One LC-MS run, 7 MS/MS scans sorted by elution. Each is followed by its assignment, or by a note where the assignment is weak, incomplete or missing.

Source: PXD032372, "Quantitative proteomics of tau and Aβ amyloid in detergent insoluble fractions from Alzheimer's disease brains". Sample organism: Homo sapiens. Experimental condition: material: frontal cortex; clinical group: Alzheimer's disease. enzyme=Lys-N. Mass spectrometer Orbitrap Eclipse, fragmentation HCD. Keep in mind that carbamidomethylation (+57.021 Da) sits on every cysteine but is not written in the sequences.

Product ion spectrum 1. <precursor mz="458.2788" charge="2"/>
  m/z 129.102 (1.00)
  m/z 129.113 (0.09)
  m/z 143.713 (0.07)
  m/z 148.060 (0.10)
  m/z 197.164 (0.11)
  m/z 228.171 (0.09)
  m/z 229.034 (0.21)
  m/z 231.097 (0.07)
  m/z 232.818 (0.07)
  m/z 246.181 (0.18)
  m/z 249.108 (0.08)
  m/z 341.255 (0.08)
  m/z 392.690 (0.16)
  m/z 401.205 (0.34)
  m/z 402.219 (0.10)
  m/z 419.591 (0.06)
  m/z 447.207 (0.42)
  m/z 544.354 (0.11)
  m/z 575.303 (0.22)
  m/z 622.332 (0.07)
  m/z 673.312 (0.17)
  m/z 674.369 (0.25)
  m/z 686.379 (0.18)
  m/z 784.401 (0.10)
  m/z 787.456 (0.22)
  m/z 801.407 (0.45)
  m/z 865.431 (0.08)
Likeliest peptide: KLVKPTTE (high)
Chemical formula: C41H74N10O13
Neutral mass: 914.543 Da
Fragment assignments: 148.06 y1 | 231.10 y2-H2O | 249.11 y2 | 341.26 b3 | 447.21 y4 | 575.30 y5 | 674.37 y6 | 787.46 y7

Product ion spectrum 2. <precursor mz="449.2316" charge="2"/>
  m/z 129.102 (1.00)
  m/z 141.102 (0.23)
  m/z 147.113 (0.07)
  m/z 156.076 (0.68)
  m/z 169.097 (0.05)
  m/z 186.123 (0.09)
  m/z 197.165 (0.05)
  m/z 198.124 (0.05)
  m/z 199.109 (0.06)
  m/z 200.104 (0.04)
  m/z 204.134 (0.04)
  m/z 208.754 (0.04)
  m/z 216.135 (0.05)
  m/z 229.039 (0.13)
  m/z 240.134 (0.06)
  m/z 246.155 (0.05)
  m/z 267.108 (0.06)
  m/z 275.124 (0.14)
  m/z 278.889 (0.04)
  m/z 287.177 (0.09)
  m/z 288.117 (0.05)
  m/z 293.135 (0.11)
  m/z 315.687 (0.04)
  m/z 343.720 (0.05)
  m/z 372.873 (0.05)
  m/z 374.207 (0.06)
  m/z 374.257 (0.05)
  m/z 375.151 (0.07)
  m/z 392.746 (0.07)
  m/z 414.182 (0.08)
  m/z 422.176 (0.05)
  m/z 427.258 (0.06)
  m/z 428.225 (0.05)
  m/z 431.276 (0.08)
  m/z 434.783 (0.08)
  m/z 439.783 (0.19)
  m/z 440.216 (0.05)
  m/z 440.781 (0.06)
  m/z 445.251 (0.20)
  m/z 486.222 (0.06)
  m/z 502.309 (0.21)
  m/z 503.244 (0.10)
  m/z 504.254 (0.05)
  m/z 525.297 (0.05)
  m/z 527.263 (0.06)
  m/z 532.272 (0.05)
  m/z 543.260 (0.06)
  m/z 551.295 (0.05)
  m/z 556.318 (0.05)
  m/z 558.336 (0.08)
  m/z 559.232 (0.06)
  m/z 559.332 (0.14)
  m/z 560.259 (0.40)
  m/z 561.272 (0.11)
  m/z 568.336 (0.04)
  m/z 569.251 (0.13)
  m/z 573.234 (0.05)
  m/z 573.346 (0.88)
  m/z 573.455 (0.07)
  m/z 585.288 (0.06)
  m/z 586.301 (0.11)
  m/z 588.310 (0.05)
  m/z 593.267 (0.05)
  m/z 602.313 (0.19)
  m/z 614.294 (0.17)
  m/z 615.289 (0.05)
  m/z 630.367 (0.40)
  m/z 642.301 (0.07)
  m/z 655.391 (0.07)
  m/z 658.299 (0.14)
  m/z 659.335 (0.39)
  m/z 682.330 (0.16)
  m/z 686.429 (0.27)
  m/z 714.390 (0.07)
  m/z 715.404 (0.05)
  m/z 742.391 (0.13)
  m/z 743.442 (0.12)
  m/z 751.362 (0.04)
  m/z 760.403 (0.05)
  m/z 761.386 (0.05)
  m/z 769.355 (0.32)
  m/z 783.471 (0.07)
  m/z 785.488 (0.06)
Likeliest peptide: KSLFEHH (high)
Chemical formula: C41H60N12O11
Neutral mass: 896.449 Da
Fragment assignments: 156.08 y1 | 198.12 b2-H2O | 199.11 b2-NH3 | 216.14 b2 | 275.12 y2-H2O | 293.14 y2 | 422.18 y3 | 569.25 y4 | 588.31 b5-NH3 | 682.33 y5 | 714.39 a6 | 742.39 b6 | 751.36 y6-H2O | 769.36 y6

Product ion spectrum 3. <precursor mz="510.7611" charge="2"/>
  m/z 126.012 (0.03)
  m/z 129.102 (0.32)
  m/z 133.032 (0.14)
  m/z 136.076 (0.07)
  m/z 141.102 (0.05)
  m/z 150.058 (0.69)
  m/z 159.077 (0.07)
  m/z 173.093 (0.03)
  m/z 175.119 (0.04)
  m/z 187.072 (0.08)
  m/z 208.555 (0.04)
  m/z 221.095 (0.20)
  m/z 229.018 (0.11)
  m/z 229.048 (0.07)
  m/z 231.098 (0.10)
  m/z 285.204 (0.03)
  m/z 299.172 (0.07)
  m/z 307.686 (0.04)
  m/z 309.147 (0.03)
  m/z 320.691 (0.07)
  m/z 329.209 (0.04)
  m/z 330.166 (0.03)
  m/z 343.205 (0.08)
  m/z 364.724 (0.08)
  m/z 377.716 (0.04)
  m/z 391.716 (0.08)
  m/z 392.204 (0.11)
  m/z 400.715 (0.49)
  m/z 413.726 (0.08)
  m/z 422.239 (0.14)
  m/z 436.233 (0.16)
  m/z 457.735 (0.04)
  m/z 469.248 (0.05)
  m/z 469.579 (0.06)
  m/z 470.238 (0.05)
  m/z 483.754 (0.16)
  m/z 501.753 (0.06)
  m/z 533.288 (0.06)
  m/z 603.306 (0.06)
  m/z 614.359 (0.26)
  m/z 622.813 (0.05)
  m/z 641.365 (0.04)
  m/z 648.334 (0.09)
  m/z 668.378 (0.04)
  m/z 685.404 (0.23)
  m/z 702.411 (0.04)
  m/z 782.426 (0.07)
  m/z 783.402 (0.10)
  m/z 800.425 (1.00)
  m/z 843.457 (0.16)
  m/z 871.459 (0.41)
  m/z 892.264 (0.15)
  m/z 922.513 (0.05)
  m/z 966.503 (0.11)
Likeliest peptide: KRLTDADAM (fairly high)
Chemical formula: C41H73N13O15S
Neutral mass: 1019.508 Da
Fragment assignments: 150.06 y1 | 159.08 internal DA-CO | 187.07 internal DA | 221.10 y2 | 285.20 b2 | 299.17 b5-NH3^2 | 307.69 b5^2 | 330.17 internal LTD | 343.21 b6^2 | 391.72 b7-H2O^2 | 392.20 b7-NH3^2 | 400.72 b7^2 | 436.23 b8^2 | 501.75 p-H2O^2 | 614.36 b5 | 668.38 b6-NH3 | 685.40 b6 | 782.43 b7-H2O | 783.40 b7-NH3 | 800.43 b7 | 871.46 b8

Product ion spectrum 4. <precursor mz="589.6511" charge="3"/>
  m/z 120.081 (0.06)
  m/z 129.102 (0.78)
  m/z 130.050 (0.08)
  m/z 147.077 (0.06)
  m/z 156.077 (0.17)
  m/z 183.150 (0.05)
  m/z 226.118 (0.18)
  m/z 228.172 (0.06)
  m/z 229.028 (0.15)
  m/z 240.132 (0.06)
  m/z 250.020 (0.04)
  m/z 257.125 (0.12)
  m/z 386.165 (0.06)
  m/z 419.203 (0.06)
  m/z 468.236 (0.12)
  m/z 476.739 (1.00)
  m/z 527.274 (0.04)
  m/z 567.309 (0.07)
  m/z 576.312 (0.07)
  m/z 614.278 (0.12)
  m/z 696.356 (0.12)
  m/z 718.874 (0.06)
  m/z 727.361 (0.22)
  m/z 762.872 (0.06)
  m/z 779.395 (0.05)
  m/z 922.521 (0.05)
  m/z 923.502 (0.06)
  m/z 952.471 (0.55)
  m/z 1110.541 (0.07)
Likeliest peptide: KKQLAM[Oxidation]VMRYGVNGVG (very low); else KKQLAMVM[Oxidation]RYGVNGVG (very low)
Positional isomers that this scan does not fully resolve.
Neutral mass: 1765.931 Da
Fragment assignments (first sequence): 129.10 b2^2 | 476.74 y9^2 | 952.47 y9

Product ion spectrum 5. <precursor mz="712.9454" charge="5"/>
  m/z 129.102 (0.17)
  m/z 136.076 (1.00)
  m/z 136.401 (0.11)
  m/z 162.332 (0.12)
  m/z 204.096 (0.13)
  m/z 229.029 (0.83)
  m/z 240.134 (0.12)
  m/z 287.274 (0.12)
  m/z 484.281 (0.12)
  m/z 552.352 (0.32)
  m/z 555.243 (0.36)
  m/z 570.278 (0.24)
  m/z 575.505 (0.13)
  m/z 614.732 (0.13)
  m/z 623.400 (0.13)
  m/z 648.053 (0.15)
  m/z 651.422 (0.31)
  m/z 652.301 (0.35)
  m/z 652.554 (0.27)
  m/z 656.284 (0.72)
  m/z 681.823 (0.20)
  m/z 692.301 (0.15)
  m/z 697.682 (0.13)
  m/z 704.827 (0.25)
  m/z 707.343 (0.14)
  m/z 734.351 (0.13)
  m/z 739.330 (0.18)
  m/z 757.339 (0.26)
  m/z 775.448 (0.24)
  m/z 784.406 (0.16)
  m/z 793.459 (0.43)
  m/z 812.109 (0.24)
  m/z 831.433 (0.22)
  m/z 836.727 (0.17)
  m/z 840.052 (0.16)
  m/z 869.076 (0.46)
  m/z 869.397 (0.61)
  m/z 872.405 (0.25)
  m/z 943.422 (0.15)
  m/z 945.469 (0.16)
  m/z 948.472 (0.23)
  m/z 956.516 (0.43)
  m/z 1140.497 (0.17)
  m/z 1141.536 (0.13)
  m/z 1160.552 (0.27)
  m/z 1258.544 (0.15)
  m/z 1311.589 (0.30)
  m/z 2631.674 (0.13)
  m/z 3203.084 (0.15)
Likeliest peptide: KLNPVPGSYPTQSCHPHLSPSHPVSQTQHASGQ (low)
Neutral mass: 3559.691 Da
Fragment assignments: 136.08 Y immonium | 204.10 y2 | 552.35 b5 | 570.28 y11^2 | 775.45 b8-H2O | 793.46 b8 | 836.73 y23^3 | 869.08 y24^3 | 943.42 y9 | 956.52 b9

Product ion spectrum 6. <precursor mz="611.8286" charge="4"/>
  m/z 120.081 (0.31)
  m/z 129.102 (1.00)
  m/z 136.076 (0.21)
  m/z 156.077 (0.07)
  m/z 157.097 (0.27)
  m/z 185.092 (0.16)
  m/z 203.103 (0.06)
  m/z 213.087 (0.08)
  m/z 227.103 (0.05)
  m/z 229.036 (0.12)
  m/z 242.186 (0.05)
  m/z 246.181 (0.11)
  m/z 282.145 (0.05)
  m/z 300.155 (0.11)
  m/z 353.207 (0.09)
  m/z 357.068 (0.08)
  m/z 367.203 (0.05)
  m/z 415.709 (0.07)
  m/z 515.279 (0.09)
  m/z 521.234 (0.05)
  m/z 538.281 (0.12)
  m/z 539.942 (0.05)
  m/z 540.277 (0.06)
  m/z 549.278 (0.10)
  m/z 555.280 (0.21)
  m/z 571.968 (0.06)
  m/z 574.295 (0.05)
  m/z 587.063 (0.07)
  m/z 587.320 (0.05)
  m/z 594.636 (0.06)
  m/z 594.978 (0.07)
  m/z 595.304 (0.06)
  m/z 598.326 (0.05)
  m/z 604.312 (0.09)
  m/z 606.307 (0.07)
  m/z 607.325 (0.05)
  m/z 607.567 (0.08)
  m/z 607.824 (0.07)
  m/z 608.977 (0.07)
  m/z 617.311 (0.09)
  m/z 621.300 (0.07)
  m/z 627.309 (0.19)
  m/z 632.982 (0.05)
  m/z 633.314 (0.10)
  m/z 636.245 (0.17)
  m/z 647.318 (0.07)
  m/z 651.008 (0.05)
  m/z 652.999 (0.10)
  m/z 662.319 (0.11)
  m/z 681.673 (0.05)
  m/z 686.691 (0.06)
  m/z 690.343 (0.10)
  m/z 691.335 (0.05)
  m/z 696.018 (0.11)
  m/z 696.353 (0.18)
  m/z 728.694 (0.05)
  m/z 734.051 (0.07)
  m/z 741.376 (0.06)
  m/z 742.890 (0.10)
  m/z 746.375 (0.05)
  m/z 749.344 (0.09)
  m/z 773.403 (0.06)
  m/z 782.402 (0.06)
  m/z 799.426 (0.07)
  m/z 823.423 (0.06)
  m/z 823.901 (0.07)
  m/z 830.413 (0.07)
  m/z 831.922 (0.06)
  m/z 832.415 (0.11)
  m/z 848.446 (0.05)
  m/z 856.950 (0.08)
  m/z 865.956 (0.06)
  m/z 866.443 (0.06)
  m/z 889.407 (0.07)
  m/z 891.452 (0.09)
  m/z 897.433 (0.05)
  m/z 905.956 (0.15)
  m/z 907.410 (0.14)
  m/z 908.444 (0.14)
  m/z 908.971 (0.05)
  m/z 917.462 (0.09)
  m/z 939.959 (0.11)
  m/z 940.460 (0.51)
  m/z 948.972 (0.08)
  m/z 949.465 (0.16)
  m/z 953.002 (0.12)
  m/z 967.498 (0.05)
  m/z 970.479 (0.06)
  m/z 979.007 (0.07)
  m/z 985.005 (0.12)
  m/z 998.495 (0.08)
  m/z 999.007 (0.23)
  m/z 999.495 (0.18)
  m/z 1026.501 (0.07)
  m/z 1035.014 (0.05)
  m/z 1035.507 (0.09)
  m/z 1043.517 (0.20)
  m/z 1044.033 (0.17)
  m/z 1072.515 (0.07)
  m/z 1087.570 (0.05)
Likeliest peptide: none found
Neutral mass: 2443.285 Da

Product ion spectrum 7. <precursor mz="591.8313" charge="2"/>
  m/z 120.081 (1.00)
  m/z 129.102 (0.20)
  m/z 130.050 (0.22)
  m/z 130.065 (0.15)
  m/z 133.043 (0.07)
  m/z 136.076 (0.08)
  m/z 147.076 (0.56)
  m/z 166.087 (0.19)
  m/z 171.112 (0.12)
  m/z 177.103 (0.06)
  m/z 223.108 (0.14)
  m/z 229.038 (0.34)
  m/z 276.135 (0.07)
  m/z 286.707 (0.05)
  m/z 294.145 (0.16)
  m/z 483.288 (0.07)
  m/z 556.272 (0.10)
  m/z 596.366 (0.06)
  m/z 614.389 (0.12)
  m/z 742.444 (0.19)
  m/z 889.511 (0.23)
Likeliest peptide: KSALTIQFFQ (fairly high)
Chemical formula: C56H87N13O15
Neutral mass: 1181.648 Da
Fragment assignments: 120.08 F immonium | 130.05 y1-NH3 | 147.08 y1 | 276.14 y2-H2O | 294.15 y2 | 483.29 b5-H2O | 614.39 b6 | 742.44 b7 | 889.51 b8